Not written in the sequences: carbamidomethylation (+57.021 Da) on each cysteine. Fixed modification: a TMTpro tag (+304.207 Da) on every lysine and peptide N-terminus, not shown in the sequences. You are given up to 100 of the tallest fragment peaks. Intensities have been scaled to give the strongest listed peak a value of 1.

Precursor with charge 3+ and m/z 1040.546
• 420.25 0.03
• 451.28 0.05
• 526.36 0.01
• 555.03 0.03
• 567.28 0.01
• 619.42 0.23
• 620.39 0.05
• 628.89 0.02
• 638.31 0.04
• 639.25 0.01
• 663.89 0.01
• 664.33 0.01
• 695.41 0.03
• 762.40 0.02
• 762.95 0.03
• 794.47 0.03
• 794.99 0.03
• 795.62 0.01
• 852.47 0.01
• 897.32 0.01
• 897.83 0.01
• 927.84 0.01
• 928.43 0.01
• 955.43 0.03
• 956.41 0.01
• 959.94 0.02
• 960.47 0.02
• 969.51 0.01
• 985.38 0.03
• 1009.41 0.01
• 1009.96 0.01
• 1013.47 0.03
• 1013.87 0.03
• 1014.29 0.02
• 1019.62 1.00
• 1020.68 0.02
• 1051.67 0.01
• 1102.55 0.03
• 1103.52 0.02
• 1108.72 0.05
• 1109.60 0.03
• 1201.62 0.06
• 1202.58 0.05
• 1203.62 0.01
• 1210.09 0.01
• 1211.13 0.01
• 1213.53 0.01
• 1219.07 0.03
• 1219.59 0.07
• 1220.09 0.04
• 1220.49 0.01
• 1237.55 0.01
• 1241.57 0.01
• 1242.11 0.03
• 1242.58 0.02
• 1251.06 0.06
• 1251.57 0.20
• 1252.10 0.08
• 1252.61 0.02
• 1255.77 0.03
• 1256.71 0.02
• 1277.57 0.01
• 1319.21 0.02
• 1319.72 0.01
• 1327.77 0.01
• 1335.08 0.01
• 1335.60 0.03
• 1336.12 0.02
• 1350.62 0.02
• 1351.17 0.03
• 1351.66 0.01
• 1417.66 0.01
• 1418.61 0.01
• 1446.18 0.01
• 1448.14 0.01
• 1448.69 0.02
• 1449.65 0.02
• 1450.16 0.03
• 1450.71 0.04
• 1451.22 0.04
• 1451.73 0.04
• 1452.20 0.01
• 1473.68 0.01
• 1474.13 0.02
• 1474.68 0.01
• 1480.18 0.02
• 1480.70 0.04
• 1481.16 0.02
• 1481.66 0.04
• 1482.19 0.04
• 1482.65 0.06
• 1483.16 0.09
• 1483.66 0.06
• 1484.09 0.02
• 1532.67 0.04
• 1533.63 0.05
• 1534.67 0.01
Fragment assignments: 451.28 = y1; 619.42 = y3; 1108.72 = y5; 555.03 = y5²⁺; 1255.77 = y6; 794.47 = y9²⁺; 420.25 = b1; 638.31 = b3; 695.41 = b4; 955.43 = b6; 1102.55 = b7; 1201.62 = b8; 1532.67 = b11; 1251.57 = b17²⁺; 639.25 = b3 isotope; 956.41 = b6 isotope; 1103.52 = b7 isotope; 1109.60 = y5 isotope; 1202.58 = b8 isotope; 1256.71 = y6 isotope; 1533.63 = b11 isotope
Best hit: DFAGPYFVSEDNM(+15.99)AFGKPAK (almost certain, 99%)
Modifications: oxidation on M13
Molecular formula: C125[13C]21H218N26[15N]6O40S
Calculated monoisotopic mass: 3118.6255 Da
Explained intensity: 28%
Bond coverage: 11 of 19
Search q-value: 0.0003
From protein: Transmembrane protein 222 (TMEM222, Q9H0R3)
Location: 85-104
Precursor neutral mass: 3118.616 Da
Residues the ladder does not order: F2-A3, P5-Y6, S9-D11, N12-A14, G16-K17, P18-A19

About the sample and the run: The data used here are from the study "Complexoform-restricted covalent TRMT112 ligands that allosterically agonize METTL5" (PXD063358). The biological material was derived from Homo sapiens. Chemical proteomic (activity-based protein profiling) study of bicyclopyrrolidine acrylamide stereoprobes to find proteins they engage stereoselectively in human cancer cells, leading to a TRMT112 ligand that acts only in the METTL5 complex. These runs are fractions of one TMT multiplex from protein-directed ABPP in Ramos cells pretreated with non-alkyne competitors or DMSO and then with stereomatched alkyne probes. Experimental condition: strain: Ramos; material: cells; extract: streptavidin enrichment of probe-labelled proteins (protein-directed ABPP); method: TMT multiplex, MS3, Orbitrap; multiplexed conditions: DMSO or competitors FWG-1A, FWG-1B, FWG-2A, FWG-2B (50 µM, 3 h) followed by alkyne probes FWG-3A, FWG-3B, FWG-4A, FWG-4B (10 µM, 1 h); fraction: 09. For digestion, trypsin was used. Fragmented using CID. Fragment masses are of low resolution, good to about 0.5 m/z.